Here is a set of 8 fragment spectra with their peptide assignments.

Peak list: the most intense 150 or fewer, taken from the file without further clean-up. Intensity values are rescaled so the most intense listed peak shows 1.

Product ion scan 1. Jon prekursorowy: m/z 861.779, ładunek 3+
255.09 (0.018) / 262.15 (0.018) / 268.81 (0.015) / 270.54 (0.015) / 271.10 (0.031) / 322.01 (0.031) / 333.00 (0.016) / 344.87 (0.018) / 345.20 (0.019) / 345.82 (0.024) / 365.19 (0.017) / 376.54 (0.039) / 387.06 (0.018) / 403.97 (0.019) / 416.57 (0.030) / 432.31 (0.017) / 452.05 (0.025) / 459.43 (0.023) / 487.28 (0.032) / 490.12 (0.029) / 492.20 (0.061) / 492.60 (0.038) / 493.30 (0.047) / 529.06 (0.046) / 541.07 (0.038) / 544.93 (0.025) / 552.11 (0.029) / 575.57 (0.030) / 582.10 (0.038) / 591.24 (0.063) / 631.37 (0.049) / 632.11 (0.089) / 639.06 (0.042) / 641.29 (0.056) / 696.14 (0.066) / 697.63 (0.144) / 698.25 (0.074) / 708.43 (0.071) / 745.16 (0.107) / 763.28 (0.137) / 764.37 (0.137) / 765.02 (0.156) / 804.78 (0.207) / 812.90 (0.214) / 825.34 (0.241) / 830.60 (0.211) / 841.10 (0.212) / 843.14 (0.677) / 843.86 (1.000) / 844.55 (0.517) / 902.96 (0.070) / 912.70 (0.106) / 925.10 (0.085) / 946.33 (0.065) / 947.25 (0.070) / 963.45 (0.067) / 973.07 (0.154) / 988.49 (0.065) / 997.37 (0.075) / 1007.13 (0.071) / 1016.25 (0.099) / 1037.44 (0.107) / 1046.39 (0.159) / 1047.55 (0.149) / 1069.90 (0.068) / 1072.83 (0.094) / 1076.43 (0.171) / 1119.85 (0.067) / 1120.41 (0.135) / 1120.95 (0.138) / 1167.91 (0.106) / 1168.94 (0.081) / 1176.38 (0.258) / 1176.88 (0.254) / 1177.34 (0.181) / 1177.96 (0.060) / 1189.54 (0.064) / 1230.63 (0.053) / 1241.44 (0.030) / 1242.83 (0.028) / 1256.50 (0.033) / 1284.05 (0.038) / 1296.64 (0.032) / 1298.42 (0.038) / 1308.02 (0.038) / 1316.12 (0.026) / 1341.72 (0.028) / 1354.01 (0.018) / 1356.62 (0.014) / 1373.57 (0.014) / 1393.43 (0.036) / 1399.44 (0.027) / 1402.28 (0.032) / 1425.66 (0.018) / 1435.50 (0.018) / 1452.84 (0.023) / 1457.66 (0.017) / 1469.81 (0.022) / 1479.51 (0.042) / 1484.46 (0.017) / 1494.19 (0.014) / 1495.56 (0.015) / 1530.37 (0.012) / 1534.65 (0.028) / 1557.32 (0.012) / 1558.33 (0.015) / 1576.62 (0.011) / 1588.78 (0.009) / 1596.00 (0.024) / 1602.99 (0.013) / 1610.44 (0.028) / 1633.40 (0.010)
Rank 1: EHNATVNLAMEAILNELEVFIGR [strong]
Identified fragments:
492.20  y4
591.24  y5
1076.43  y9
1189.54  y10
1016.25  y18²⁺
452.05  b4
641.29  b12²⁺
697.63  b13²⁺
1046.39  b19²⁺
1120.41  b20²⁺
1176.38  b21²⁺
843.86  y15-H2O²⁺
1037.44  b19-H2O²⁺

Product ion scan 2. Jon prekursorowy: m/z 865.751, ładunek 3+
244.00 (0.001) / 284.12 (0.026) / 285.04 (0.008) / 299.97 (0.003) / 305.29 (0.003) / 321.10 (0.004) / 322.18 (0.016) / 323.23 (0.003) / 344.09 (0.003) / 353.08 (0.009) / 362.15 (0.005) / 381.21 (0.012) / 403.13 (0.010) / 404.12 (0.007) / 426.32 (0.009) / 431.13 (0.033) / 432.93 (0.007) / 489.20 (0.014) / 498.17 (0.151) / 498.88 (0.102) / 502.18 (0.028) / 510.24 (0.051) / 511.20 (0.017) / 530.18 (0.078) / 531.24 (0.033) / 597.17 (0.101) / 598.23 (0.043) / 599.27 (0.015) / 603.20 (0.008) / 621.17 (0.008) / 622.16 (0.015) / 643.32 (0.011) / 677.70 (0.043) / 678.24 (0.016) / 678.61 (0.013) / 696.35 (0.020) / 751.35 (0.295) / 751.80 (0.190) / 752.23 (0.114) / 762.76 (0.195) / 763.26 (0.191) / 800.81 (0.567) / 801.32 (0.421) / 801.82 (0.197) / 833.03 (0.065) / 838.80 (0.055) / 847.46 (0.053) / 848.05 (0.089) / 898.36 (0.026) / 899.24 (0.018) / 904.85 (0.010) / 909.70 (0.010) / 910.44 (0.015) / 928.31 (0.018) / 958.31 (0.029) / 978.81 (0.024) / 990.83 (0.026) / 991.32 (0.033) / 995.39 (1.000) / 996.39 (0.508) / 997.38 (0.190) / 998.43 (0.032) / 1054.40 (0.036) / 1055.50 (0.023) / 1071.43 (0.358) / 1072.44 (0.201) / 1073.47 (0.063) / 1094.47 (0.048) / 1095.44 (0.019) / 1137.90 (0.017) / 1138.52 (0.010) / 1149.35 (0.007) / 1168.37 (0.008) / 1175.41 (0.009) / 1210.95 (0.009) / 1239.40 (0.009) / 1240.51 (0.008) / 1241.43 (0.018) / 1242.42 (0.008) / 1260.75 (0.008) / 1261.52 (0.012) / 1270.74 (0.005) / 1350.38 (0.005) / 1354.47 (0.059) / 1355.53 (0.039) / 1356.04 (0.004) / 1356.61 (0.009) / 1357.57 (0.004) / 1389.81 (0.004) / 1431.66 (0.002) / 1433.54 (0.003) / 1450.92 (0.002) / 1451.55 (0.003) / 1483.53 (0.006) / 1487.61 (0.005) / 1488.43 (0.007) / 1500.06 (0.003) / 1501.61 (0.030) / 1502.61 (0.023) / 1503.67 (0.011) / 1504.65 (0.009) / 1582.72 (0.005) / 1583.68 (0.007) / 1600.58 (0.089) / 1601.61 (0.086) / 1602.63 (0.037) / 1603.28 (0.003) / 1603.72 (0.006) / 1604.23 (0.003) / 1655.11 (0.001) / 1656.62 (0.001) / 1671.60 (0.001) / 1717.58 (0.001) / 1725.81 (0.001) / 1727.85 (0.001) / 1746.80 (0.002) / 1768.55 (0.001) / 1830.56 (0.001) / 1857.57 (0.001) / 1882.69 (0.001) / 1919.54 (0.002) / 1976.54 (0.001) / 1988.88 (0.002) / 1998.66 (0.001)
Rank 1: ALLQDTNSDIPADFVPDSVSGMFR [strong]
Identified fragments:
510.24  y4
597.17  y5
898.36  y8
995.39  y9
498.17  y9²⁺
1094.47  y10
762.76  y14²⁺
958.31  b9
1071.43  b10
1354.47  b13
677.70  b13²⁺
1501.61  b14
751.35  b14²⁺
1600.58  b15
800.81  b15²⁺
1054.40  b10-NH3
990.83  b19-H2O²⁺
511.20  y4 M+1
598.23  y5 M+1
899.24  y8 M+1
996.39  y9 M+1
1055.50  b10-NH3 M+1
1072.44  b10 M+1
1095.44  y10 M+1
1355.53  b13 M+1
1502.61  b14 M+1
1601.61  b15 M+1

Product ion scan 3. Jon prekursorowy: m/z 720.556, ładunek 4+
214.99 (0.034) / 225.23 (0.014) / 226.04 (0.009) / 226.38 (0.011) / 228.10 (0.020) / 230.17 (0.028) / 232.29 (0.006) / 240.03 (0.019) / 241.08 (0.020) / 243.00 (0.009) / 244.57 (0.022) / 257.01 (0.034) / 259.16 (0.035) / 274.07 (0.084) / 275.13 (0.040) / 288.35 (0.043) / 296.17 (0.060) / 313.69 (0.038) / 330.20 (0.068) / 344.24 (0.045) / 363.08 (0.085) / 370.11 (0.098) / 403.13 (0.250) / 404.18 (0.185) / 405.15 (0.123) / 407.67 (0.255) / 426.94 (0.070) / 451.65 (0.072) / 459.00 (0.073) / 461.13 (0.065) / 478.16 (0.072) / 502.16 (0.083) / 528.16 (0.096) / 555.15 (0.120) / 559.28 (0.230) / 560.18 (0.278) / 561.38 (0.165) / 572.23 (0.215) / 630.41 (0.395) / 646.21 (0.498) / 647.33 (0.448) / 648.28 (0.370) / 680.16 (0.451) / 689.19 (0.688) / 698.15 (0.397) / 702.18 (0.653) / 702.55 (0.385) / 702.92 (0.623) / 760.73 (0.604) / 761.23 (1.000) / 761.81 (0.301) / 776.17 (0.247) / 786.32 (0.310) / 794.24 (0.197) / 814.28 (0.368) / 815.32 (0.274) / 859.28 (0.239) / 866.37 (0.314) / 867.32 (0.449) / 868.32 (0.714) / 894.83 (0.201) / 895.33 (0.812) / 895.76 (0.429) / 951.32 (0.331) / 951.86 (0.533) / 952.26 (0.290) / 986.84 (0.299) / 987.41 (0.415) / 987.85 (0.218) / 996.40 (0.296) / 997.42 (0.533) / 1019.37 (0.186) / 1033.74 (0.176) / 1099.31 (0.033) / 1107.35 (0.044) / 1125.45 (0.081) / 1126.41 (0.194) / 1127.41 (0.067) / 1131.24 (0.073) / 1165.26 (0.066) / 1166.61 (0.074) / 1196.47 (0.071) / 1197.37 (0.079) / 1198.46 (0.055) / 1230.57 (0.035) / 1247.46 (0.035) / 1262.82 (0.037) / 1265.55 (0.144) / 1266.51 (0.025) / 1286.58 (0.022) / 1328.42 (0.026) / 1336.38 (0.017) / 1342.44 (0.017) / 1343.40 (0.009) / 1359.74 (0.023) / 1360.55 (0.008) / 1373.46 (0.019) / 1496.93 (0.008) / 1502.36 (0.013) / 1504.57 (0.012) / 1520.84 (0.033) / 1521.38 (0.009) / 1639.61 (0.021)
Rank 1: ESVHNHSDGDDVDIPMDDSPVNEEAR [strong]
Identified fragments:
814.28  y7
407.67  y7²⁺
1359.74  y12
794.24  y14²⁺
987.41  y18²⁺
1520.84  b14
761.23  b14²⁺
1033.74  b19²⁺
1360.55  y12 M+1

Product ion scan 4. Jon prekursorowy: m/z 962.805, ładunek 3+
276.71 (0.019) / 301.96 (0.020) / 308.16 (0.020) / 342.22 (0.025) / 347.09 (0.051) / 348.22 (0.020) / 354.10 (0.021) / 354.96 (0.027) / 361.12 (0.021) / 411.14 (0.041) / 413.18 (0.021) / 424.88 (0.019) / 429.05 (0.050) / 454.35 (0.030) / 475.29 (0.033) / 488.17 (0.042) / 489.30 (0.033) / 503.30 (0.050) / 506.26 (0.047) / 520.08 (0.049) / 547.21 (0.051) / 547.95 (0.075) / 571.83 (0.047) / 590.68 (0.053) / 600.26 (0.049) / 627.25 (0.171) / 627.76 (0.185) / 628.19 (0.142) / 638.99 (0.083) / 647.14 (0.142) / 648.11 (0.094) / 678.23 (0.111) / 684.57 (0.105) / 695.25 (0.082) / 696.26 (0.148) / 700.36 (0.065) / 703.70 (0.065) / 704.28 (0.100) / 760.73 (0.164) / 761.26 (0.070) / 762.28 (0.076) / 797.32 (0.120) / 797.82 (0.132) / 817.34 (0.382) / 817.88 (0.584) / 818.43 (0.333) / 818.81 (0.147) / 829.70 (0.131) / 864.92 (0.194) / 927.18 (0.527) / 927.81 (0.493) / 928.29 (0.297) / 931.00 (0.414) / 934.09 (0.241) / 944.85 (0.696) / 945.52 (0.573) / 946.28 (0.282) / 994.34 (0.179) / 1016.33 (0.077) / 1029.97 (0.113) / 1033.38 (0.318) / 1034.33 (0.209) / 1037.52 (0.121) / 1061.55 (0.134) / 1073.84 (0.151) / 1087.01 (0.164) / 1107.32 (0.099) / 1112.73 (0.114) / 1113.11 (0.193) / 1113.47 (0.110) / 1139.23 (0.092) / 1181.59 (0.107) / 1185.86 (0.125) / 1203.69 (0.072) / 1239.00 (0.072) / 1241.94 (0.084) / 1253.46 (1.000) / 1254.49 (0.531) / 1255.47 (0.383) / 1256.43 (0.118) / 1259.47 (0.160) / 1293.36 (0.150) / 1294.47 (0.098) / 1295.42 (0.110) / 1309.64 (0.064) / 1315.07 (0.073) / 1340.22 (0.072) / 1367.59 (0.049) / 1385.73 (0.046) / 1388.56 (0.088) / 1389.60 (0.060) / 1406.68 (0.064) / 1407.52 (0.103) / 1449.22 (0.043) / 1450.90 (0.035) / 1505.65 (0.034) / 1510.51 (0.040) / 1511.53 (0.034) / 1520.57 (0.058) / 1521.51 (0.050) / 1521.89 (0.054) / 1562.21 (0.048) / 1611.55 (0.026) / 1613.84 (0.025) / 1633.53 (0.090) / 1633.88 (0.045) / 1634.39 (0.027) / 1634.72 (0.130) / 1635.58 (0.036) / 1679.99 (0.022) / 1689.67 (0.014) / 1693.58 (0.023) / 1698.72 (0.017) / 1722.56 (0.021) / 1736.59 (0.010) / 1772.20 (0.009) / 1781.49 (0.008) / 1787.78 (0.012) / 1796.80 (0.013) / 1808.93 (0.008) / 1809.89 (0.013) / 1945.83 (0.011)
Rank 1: EEIDNGFEVFIINLPYSMNWQSLK [strong]
Identified fragments:
347.09  y3
475.29  y4
1253.46  y10
627.25  y10²⁺
797.82  y13²⁺
927.18  y15²⁺
934.09  b8
1033.38  b9
1293.36  b11
1406.68  b12
704.28  b12²⁺
1520.57  b13
760.73  b13²⁺
1633.53  b14
817.88  b14²⁺
1113.47  b19²⁺
354.10  b3-H2O
1016.33  b9-NH3
1388.56  b12-H2O
1034.33  b9 M+1
1254.49  y10 M+1
1294.47  b11 M+1
1521.51  b13 M+1

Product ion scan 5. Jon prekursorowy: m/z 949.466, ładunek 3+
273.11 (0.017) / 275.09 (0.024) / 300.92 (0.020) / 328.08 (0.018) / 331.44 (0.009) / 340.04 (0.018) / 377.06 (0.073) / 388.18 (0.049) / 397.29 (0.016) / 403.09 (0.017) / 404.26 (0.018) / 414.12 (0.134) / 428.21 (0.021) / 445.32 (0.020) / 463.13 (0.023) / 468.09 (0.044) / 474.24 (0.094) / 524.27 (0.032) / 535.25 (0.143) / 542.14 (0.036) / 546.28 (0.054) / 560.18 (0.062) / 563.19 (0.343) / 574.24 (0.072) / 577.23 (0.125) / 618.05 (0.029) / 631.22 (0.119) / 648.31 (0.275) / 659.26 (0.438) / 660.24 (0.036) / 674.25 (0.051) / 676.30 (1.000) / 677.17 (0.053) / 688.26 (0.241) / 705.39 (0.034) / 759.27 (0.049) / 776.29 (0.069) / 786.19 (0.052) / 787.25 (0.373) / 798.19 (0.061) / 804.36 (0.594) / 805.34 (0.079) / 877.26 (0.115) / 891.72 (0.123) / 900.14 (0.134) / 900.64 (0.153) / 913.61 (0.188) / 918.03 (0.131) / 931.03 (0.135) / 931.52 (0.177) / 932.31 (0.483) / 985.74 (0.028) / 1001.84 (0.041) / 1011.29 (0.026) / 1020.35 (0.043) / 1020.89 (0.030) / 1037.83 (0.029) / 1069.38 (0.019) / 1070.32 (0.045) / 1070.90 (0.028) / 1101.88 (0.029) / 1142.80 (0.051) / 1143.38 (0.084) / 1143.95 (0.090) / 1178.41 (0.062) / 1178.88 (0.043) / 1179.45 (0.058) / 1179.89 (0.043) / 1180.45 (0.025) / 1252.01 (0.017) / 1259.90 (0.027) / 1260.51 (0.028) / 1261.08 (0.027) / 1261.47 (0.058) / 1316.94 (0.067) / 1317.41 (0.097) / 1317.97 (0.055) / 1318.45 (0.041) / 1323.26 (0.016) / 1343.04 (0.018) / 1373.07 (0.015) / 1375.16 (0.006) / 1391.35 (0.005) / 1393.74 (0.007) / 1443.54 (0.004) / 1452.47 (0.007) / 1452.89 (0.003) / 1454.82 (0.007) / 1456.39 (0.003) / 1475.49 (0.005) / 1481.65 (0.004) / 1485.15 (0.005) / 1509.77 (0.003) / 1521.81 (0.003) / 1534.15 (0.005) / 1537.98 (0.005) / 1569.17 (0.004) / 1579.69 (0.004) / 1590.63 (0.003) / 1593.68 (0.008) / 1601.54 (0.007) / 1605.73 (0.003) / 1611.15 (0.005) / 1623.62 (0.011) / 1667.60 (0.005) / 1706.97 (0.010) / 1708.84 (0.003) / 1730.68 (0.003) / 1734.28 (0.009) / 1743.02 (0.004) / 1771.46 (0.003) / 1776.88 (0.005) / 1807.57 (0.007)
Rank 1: NVNYAFVEYHQSHDANIALQTLNGK [strong]
Identified fragments:
1142.80  y11
1143.38  y20²⁺
1178.88  y21²⁺
1317.41  y23²⁺
1001.84  b17²⁺
577.23  y16-H2O³⁺
474.24  b4-NH3
563.19  b14-H2O³⁺

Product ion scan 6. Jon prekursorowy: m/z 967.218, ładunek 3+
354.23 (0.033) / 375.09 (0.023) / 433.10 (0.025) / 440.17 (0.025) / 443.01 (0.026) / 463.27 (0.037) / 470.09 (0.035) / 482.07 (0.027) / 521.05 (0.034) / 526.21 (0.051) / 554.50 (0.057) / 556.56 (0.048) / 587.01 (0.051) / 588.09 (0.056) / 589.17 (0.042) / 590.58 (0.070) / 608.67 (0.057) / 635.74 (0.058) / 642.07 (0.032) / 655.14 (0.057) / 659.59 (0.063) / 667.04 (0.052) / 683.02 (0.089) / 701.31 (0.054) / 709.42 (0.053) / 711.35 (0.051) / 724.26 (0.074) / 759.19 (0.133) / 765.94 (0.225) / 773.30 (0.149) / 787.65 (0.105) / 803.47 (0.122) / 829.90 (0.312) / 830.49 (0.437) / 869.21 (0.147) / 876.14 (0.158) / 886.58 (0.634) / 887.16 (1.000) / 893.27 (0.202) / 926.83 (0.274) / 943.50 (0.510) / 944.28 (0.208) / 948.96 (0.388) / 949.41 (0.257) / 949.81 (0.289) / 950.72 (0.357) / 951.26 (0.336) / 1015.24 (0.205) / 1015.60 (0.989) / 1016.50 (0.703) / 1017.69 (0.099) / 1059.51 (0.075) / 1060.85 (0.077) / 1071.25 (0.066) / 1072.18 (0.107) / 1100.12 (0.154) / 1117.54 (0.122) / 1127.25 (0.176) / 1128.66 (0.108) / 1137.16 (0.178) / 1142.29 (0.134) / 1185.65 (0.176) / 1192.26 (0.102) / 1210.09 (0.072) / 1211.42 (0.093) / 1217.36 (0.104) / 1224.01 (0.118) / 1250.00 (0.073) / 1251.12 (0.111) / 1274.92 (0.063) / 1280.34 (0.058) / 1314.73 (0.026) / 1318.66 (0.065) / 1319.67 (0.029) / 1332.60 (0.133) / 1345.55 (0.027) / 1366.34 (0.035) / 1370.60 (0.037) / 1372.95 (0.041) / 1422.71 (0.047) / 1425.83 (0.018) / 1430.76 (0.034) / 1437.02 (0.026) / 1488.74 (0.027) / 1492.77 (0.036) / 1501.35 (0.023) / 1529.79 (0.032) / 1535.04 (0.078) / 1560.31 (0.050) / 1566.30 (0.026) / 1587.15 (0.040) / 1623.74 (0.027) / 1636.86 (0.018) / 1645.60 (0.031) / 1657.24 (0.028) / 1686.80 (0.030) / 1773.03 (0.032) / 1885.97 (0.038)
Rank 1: IIIQVALNDITHVVELLPESIDVLDK [strong]
Identified fragments:
375.09  y3
1015.60  y9
1128.66  y10
1370.60  y12
1430.76  b13
1529.79  b14
765.94  b14²⁺
829.90  b15²⁺
886.58  b16²⁺
943.50  b17²⁺
1100.12  b20²⁺
1314.73  b12-NH3
1016.50  y9 M+1

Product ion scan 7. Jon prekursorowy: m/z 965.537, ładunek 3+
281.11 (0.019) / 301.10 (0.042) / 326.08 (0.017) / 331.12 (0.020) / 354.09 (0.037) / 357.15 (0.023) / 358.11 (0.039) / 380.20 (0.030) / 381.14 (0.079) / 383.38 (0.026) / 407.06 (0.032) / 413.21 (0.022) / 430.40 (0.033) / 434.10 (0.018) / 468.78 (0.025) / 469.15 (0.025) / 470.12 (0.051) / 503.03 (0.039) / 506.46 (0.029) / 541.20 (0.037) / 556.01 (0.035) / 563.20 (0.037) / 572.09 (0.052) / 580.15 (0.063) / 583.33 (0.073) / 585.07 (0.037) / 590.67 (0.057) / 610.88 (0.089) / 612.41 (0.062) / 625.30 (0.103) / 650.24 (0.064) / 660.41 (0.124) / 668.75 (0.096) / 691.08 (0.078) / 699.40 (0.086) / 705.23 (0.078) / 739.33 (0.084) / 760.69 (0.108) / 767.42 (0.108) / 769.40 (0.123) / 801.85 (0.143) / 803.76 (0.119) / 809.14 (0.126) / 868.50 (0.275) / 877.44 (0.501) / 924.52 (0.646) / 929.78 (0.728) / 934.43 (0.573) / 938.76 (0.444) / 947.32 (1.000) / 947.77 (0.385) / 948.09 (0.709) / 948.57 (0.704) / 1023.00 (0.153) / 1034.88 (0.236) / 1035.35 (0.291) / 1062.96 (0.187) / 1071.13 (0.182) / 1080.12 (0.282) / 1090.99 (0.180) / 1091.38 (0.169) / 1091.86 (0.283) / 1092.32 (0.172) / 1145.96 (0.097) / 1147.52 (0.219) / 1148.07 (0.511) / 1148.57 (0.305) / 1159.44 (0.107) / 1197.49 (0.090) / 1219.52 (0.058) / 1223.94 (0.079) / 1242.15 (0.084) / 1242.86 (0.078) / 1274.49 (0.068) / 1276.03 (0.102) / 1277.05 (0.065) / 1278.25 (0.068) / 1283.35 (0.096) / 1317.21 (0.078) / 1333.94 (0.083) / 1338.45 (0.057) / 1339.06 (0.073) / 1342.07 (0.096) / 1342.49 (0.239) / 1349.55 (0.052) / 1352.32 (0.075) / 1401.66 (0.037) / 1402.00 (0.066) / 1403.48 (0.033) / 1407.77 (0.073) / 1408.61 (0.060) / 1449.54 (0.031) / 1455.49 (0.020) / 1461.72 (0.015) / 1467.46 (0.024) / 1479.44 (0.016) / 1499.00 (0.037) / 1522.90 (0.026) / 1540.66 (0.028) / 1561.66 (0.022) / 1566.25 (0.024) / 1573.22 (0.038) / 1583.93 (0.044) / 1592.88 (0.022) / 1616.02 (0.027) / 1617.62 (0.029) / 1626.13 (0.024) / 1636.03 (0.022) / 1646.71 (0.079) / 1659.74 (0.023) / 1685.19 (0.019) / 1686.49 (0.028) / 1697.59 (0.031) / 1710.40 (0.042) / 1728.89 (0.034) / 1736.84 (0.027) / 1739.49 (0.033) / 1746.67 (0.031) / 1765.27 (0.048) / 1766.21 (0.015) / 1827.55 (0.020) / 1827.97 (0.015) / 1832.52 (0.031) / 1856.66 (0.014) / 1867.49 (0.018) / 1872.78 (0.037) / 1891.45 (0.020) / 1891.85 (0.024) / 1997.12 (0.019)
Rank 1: VLMASVILDSLPSVIHSSVEMLLDVVK [strong]
Identified fragments:
1219.52  y11
877.44  y16²⁺
1034.88  y19²⁺
1090.99  y20²⁺
1148.07  y21²⁺
1197.49  y22²⁺
1342.07  y25²⁺
583.33  b6-H2O
1407.77  b14-H2O
924.52  b9-H2O or y17-H2O²⁺
1276.03  b24²⁺ or y24²⁺
1408.61  b14-H2O M+1

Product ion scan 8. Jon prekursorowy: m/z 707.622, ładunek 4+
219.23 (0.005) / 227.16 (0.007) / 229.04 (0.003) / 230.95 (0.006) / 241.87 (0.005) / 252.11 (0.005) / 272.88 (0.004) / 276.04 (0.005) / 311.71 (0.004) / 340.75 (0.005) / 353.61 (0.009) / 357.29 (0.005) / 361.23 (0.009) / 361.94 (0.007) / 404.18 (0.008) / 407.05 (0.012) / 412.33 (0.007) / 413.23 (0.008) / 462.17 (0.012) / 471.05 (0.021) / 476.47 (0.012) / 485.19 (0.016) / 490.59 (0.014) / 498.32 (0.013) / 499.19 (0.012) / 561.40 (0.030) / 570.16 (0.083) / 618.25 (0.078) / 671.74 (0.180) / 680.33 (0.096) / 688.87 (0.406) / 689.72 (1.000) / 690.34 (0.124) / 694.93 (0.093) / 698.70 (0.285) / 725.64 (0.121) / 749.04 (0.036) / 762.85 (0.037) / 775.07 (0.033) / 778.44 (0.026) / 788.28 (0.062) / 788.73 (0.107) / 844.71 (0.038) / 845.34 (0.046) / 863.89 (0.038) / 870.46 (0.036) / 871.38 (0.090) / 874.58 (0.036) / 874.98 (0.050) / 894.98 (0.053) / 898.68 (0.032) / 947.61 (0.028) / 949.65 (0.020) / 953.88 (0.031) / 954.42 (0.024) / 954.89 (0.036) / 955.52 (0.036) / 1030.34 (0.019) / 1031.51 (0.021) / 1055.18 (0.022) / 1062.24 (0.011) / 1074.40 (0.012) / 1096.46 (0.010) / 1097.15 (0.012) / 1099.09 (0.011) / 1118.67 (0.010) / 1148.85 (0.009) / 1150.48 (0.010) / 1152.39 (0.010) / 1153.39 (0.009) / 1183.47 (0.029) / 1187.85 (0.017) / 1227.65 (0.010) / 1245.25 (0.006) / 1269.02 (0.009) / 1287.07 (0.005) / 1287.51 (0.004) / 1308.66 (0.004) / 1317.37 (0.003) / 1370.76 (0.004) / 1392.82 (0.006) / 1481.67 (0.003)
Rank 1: STDGDKVHTVVLSTIDKLQATPASSEK [strong]
Identified fragments:
618.25  y6
1031.51  y10
788.73  y15²⁺
845.34  y16²⁺
570.16  b11²⁺
955.52  b18²⁺
680.33  b19³⁺
1055.18  b20²⁺

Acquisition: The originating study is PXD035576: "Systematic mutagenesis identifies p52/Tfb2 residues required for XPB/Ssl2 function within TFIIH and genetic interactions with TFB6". Species: Saccharomyces cerevisiae. The digest was prepared with trypsin. The mass spectrometer was Orbitrap Eclipse. Fragment tolerance: 0.5 m/z.